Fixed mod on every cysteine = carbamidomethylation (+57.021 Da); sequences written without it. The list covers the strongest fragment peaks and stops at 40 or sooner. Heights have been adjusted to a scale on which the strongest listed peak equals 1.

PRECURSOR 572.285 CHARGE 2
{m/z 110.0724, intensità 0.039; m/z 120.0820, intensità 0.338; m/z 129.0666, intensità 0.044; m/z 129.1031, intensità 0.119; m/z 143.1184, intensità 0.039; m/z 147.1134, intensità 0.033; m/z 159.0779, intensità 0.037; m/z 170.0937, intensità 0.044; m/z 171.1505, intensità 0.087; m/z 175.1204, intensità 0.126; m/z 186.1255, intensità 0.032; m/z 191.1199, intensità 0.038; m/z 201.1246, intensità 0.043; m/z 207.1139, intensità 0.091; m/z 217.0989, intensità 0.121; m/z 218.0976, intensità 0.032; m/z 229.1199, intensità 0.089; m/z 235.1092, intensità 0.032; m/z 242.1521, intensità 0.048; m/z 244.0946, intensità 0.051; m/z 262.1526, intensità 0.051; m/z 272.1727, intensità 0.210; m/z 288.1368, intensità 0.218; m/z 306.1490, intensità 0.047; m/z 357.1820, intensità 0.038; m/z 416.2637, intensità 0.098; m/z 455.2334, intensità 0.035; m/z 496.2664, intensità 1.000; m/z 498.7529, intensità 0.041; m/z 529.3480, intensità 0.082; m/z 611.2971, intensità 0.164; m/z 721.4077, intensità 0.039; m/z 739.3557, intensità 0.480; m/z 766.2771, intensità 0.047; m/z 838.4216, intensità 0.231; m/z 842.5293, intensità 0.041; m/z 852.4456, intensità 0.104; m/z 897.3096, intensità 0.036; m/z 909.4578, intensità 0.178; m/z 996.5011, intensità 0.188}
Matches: {"FSAVQDPHSR": "99%"}
Elemental formula: C49H74N16O16 | Protein: Neutrophil cytosol factor 2 (NCF2, P19878) | Position in protein: 29-38 | Taxon: Homo sapiens | Precursor neutral mass: 1142.555 Da | Order not shown by the fragments: P7-H8
Peak annotations:
| m/z | ion |
|---|---|
| 496.2664 | y4 |
| 739.3557 | y6 |
| 120.0820 | imm F |
| 838.4216 | y7 |
| 288.1368 | b3-H2O |
| 996.5011 | y9 |
| 909.4578 | y8 |
| 611.2971 | y5 |
| 175.1204 | y1 |
| 217.0989 | b2-H2O |
| 207.1139 | a2 |
| 244.0946 | int(QD) |
| 262.1526 | y2 |
| 306.1490 | b3 |
| 498.7529 | y9 2+ |
| 110.0724 | imm H |
| 159.0779 | int(SA) |
| 455.2334 | y8 2+ |
| 235.1092 | b2 |

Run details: The specimen is from Homo sapiens. The fragments were produced by HCD.